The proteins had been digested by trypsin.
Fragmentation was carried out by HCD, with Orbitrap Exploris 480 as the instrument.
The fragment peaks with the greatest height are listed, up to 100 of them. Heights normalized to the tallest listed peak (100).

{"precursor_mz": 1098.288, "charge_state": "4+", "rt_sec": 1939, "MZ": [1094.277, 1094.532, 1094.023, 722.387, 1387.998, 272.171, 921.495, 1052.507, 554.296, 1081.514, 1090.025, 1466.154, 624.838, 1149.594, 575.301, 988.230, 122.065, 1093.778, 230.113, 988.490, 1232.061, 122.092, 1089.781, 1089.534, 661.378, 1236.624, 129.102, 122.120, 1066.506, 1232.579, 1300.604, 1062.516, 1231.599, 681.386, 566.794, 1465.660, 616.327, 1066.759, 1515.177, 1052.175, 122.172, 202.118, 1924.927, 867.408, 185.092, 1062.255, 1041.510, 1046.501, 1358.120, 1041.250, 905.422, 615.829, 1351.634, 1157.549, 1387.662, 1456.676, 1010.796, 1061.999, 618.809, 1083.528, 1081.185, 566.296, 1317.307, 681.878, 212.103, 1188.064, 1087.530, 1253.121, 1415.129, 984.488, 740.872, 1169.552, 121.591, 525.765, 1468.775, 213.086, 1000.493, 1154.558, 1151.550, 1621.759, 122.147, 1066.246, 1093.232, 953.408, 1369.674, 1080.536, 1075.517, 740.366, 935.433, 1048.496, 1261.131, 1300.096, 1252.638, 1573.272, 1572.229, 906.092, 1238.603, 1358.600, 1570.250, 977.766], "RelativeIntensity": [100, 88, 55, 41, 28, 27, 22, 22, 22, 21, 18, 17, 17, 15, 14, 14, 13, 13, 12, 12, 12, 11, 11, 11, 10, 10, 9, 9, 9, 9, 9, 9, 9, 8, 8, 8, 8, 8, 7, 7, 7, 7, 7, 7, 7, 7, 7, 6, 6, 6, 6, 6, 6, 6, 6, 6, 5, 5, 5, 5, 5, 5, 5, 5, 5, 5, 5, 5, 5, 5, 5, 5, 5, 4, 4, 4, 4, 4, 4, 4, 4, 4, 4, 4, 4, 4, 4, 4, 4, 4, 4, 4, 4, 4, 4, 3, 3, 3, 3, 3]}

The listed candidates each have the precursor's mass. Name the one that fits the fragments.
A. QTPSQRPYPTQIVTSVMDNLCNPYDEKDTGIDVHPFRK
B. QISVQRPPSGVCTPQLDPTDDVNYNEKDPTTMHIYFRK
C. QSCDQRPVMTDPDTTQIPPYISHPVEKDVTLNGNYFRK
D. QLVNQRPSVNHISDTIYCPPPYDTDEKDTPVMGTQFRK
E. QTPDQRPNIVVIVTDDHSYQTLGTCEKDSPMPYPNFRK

Answer: E
Ion matches (b and y): 5 for A, 2 for B, 1 for C, 1 for D and 25 for E.

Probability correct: 99%
Peak labels:
y1-H2O	129.102
a2	202.118
b2-H2O	212.103
b2-NH3	213.086
b2	230.113
b9²⁺	525.765
b10-H2O²⁺	566.296
b10-NH3²⁺	566.794
b10²⁺	575.301
b11-H2O²⁺	615.829
b11-NH3²⁺	616.327
y10²⁺	618.809
b11²⁺	624.838
y5	661.378
b12²⁺	681.386
b13-NH3²⁺	722.387
y12²⁺	740.366
y12²⁺+i	740.872
y23³⁺	905.422
y7	921.495
y16²⁺	935.433
b28³⁺	1052.175
b28³⁺+i	1052.507
b29³⁺	1081.185
b19-NH3²⁺	1081.514
b19²⁺	1090.025
parent-H2O⁴⁺	1093.778
parent-NH3⁴⁺	1094.023
parent-NH3⁴⁺+i	1094.277
parent-NH3⁴⁺+2i	1094.532
b10	1149.594
y20²⁺	1188.064
y21²⁺	1231.599
y10	1236.624
b22-NH3²⁺	1252.638
b22²⁺	1261.131
y22²⁺	1300.096
y22²⁺+i	1300.604
y11	1351.634
y36³⁺	1387.662
y24²⁺	1415.129
y25-H2O²⁺	1456.676
y25²⁺	1465.660
y25²⁺+i	1466.154
y26²⁺	1515.177